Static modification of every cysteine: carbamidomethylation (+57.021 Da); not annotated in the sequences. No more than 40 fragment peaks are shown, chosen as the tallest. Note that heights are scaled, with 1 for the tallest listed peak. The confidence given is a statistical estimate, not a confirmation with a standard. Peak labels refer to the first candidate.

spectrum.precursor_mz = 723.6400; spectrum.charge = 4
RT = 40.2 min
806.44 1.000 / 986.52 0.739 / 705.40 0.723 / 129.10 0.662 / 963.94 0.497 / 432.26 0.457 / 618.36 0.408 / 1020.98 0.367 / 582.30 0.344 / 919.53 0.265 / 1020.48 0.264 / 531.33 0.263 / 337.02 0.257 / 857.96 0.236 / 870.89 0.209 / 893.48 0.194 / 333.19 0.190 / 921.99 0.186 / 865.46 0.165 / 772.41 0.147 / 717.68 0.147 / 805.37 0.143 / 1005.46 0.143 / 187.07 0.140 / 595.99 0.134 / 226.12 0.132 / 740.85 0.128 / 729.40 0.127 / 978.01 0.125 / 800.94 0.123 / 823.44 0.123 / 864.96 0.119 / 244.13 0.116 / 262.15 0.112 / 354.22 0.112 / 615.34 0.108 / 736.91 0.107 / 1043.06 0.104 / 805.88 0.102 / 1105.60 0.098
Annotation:
| m/z | ion |
|---|---|
| 262.15 | y2 +SR |
| 333.19 | y3 +A |
| 432.26 | y4 +V |
| 531.33 | y5 +V |
| 618.36 | y6 +S |
| 705.40 | y7 +S |
| 806.44 | y8 +T |
| 919.53 | y9 +I |
| 1105.60 | y11 +GE |
| 244.13 | b3 +AAT |
| 823.44 | b8 |
| 736.91 | b14^2+ |
| 800.94 | b16^2+ +AG |
| 857.96 | b17^2+ +N |
| 893.48 | b18^2+ +A |
| 595.99 | b18^3+ |
| 921.99 | b19^2+ +G |
| 986.52 | b20^2+ +E |
| 1043.06 | b21^2+ +I |
| 729.40 | b22^3+ +T |
| 226.12 | b3-H2O |
| 978.01 | b20-NH3^2+ |
| 187.07 | int GE |
| 354.22 | int PQK |
Possible peptides:
1. AATPQKPEPKPDIVAGNAGEITSSVVASR at M+1 (confidence 90%)
Monoisotopic mass: 2889.5196 Da
Bonds covered: 15 of 28
Source protein: Oligophrenin-1 (OPHN1, O60890)
Stretches of unproven order: A1-T3, P4-E8, P9-V14, A15-G16, S28-R29

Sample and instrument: Source species: Homo sapiens. The proteins had been digested by trypsin. The fragments were produced by HCD.